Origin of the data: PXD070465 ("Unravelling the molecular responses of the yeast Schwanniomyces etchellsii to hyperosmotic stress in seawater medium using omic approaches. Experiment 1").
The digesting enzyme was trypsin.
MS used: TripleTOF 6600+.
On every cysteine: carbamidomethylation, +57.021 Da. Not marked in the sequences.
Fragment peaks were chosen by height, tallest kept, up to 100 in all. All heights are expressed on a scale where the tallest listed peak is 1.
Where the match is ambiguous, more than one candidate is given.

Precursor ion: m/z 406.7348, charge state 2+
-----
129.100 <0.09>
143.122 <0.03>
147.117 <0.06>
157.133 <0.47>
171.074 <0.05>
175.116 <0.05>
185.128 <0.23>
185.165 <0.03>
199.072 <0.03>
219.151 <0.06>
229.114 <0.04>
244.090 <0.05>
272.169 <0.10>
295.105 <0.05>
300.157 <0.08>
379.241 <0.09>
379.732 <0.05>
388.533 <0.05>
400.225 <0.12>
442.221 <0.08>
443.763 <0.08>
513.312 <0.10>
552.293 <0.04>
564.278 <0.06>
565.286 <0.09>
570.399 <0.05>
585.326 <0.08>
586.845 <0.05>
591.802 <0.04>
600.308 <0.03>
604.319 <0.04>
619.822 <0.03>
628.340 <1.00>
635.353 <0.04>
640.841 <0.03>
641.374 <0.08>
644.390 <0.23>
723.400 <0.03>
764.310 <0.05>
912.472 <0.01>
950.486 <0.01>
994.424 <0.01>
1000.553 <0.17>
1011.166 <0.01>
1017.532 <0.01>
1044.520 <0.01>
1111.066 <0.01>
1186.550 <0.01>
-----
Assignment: AIDLQPR
Confidence: 95%
PTMs: none; Molecular formula: C35H61N11O11; Mass error: -0.2 ppm; Intensity explained: 51%; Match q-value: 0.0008; Measured neutral mass: 811.455 Da; Order not shown by the fragments: A1-I2
Ions assigned:
ion	m/z
a2+	157.133
y1+	175.116
b2+	185.128
y2+	272.169
b3+	300.157
y3+	400.225
y4+	513.312
y5+	628.340